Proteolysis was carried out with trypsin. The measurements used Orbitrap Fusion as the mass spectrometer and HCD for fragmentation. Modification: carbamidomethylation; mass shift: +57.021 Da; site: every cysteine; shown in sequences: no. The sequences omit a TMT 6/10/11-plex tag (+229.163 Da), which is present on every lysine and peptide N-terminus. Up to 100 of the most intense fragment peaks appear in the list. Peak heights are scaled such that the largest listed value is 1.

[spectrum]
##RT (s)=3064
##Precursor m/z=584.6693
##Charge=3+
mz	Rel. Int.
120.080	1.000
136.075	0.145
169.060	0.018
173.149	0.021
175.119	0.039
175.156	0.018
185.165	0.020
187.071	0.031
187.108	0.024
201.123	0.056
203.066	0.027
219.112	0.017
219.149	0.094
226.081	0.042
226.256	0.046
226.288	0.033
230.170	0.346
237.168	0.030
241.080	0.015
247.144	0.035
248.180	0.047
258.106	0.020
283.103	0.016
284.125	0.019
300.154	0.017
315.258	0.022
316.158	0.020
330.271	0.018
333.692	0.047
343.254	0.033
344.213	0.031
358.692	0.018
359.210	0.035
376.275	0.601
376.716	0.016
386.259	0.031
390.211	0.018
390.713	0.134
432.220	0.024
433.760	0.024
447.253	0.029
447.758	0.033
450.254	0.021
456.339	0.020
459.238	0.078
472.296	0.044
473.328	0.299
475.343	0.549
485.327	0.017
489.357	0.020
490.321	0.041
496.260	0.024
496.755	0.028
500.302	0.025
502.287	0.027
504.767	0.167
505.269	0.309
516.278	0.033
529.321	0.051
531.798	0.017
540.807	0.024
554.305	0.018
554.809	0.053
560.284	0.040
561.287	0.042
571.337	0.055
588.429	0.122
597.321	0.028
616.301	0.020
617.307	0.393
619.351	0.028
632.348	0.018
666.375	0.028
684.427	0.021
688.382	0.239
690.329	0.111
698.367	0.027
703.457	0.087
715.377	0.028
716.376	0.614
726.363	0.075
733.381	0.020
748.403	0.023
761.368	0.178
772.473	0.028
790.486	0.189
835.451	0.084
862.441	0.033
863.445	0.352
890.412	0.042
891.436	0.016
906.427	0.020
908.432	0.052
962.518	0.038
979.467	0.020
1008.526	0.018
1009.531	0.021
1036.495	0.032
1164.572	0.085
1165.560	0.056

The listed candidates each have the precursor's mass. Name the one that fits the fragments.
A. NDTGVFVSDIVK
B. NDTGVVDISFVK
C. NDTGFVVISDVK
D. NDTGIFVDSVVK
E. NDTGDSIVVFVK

A (NDTGVFVSDIVK). b and y ion matches: 13 for A, 7 for B, 9 for C, 6 for D and 6 for E.

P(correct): 99%
Annotated peaks:
120.080,Imm-F
187.108,internal VS
203.066,internal SD
219.149,internal VF-CO
230.170,whole tag
247.144,internal VF
344.213,b1
376.275,y1
459.238,b2
475.343,y2
560.284,b3
588.429,y3
617.307,b4
688.382,a5
698.367,b5-H2O
703.457,y4
716.376,b5
772.473,y5-H2O
790.486,y5
835.451,a6
863.445,b6
962.518,b7
1164.572,b9